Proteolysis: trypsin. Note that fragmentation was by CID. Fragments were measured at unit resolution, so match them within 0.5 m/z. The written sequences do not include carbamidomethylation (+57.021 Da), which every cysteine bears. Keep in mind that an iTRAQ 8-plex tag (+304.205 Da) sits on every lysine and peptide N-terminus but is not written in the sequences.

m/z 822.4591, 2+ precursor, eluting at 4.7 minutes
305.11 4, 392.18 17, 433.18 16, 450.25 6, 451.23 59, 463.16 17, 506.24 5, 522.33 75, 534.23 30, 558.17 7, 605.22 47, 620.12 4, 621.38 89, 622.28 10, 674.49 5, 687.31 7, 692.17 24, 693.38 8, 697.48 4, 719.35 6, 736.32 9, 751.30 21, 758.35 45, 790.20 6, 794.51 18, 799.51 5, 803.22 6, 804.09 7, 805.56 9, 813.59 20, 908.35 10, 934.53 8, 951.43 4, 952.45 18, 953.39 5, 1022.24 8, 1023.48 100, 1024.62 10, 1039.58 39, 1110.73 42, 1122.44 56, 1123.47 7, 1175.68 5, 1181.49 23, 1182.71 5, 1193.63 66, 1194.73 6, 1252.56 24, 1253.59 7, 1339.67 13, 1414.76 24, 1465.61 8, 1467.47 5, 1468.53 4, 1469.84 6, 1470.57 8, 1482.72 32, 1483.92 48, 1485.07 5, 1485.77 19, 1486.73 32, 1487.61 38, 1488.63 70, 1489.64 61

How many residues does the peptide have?
A total of 11 residues.

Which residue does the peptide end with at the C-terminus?
The residue is lysine (K).

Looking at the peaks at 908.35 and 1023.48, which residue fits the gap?
They sit 115.13 apart, and that matches aspartate (D) (residue mass 115.03).

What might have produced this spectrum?
- SAAASESDVAK: 0.99

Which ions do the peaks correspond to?
- b1, 392.18
- y1-H2O, 433.18
- y1, 451.23
- b2, 463.16
- a3, 506.24
- y2, 522.33
- b3, 534.23
- b4, 605.22
- y3, 621.38
- y3 iso1, 622.28
- b5-H2O, 674.49
- b5, 692.17
- y4-NH3, 719.35
- y4, 736.32
- b6-H2O, 803.22
- prec-H2O++, 813.59
- b7, 908.35
- y6-H2O, 934.53
- y6, 952.45
- y6 iso1, 953.39
- b8, 1023.48
- b8 iso1, 1024.62
- y7, 1039.58
- y8, 1110.73
- b9, 1122.44
- b9 iso1, 1123.47
- b10-H2O, 1175.68
- y9, 1181.49
- b10, 1193.63
- b10 iso1, 1194.73
- y10, 1252.56
- y10 iso1, 1253.59

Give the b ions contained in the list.
b1, b2, b3, b4, b5, b7, b8, b9 and b10.

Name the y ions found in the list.
y1, y2, y3, y4, y6, y7, y8, y9 and y10.